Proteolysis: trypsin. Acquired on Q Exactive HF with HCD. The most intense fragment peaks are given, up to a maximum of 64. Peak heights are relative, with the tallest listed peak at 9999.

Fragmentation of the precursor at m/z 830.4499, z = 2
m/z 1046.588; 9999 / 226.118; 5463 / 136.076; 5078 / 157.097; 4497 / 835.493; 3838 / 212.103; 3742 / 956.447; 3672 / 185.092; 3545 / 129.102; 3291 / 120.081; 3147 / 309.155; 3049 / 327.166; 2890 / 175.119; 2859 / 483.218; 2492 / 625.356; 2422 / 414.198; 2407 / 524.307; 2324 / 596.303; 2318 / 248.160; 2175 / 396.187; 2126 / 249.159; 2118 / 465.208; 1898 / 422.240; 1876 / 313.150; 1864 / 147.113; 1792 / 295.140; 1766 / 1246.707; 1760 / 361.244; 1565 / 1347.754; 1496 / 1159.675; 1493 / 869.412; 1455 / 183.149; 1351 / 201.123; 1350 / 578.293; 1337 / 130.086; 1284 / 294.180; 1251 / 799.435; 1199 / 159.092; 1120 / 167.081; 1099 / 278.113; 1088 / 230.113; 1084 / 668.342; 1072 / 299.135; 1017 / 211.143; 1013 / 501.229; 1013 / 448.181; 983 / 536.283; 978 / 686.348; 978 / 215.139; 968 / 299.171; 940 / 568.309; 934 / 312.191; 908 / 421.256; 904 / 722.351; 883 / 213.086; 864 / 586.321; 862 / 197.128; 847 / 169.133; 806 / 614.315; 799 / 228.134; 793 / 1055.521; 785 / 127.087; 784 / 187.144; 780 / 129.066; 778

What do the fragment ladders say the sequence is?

At charge 2+, a precursor m/z of 830.4499 gives a neutral mass of 1658.885 Da.

y series (read from the C-terminus; start 19.018, water plus a proton):
y1 147.113: +128.095 = K
y2 248.160: +101.047 = T
y3 361.244: +113.084 = L/I
y4 524.307: +163.063 = Y
y5 625.356: +101.049 = T
y7 835.493: +210.137 = a gap that could be L/I + P
y9 1046.588: +211.095 = a gap that could be N + P
y10 1159.675: +113.087 = L/I
y11 1246.707: +87.032 = S
y12 1347.754: +101.047 = T
From: last y ion; to: whole peptide (MH+); difference: 312.14 = residues not identified by this step

b series, N-terminal residue first, counted from a proton (1.007):
b2 185.092: +184.085 = a gap that could be P + S
b3 313.150: +128.058 = Q
b4 414.198: +101.048 = T
b5 501.229: +87.031 = S
b6 614.315: +113.086 = L/I

Putting the steps together: [184.085 Da]QTSL[211.095 Da][210.137 Da]TYLTK. This is not a full sequence. I and L are not distinguished.

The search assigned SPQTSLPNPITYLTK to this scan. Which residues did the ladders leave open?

184.085 = SP (calculated 184.085)
211.095 = PN (calculated 211.096)
210.137 = PI (calculated 210.137)
Its calculated mass is 1658.888 Da, and the precursor gives 1658.885.

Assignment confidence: high, 99%
Fragment matches: 1046.588 = y9, 226.118 = PQ internal, 136.076 = immonium Y, 157.097 = a2, 835.493 = y7, 212.103 = PN internal, 185.092 = b2, 129.102 = y1-H2O, 309.155 = PNP internal, 327.166 = PQT internal, 483.218 = b5-H2O, 625.356 = y5, 414.198 = b4, 524.307 = y4, 596.303 = b6-H2O, 248.160 = y2, 396.187 = b4-H2O, 422.240 = LPNP internal, 313.150 = b3, 147.113 = y1, 295.140 = b3-H2O, 1246.707 = y11, 361.244 = y3, 1347.754 = y12, 1159.675 = y10, 183.149 = LP-CO internal, 201.123 = SL internal, 130.086 = y1-NH3, 294.180 = PIT-H2O internal, 167.081 = b2-H2O, 230.113 = QT internal, 211.143 = LP internal, 501.229 = b5, 686.348 = PNPITY internal, 215.139 = IT internal, 312.191 = PIT internal, 586.321 = a6, 197.128 = IT-H2O internal, 614.315 = b6, 187.144 = IT-CO internal